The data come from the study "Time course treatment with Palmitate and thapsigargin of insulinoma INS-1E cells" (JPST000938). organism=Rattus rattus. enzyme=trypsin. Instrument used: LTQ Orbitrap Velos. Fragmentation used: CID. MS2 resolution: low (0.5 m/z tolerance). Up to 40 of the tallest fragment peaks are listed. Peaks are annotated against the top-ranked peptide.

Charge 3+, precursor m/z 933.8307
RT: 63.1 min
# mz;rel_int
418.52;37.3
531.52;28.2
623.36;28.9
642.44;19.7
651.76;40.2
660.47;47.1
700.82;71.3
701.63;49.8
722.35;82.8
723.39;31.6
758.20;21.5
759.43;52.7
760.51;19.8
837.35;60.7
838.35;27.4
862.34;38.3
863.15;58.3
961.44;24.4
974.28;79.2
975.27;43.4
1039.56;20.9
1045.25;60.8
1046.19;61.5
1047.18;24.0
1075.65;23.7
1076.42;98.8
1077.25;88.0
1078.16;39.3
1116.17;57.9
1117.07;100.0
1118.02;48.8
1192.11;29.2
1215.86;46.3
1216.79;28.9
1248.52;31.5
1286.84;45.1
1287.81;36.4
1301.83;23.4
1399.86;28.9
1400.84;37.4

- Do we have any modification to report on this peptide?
  Yes. The peptide carries the following: an iTRAQ 8-plex tag on the N-terminus.

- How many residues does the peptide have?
  23 amino acid residues.

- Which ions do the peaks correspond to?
  623.36: y5 | 722.35: y6 +V | 837.35: y7 +D | 974.28: y8 +H | 1045.25: y9 +A | 1286.84: y12 +AVA | 1399.86: y13 +L | 862.34: y16^2+ +PQV | 531.52: b2 +[iTRAQ8plex]-LL | 660.47: b3 +E | 759.43: b4 +V | 961.44: b6 +SD | 1076.42: b7 +D | 1301.83: b9 +PQ | 1400.84: b10 +V | 1039.56: b17^2+ | 642.44: b3-H2O | 723.39: y6 iso1 | 760.51: b4 iso1 | 838.35: y7 iso1 | 975.27: y8 iso1 | 1287.81: y12 iso1

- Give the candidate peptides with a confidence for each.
  * [iTRAQ8plex]-LLEVSDDPQVLAVAAHDVGEYVR (confidence 99%)

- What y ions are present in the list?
  y5, y6, y7, y8, y9, y12, y13 and y16.

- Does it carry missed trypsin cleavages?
  No, none.

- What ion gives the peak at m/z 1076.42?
  The peak at m/z 1076.42 is b7: the first 7 residues (LLEVSDD), charge 1+.